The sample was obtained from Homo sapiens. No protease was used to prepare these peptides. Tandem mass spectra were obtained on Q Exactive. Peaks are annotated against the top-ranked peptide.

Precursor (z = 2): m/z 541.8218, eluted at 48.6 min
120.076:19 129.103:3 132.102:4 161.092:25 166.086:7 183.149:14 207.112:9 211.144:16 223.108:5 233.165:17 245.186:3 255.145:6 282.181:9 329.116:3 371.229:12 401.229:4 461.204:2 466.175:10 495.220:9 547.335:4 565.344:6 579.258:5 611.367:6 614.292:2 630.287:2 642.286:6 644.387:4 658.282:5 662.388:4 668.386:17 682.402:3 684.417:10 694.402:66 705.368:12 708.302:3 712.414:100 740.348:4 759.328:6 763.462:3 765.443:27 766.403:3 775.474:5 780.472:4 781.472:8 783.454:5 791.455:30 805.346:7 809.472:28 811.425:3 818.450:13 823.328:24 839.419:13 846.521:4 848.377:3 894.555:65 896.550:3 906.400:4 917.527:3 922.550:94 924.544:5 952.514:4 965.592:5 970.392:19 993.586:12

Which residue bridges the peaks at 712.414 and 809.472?
Gap 97.058: proline (P), residue mass 97.053.

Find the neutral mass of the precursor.
Using (m/z − 1.00728) × 2, the mass is 1081.629 Da.

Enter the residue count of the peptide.
10 residues in total.

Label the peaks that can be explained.
y2 +AA 161.092
y4 +PL 371.229
b3 +FPR 401.229
b5 +PL 611.367
b6 +T 712.414
b7 +P 809.472
b8 +L 922.550
b9 +A 993.586
b6-H2O 694.402
b7-H2O 791.455
a6 684.417
a7 781.472
a8 894.555
a9 965.592
int. PL-CO 183.149
int. PL 211.144
int. PLA 282.181
int. PRPLT 565.344

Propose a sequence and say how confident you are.
FPRPLTPLAA
Confidence in the match: very high
Next best: none close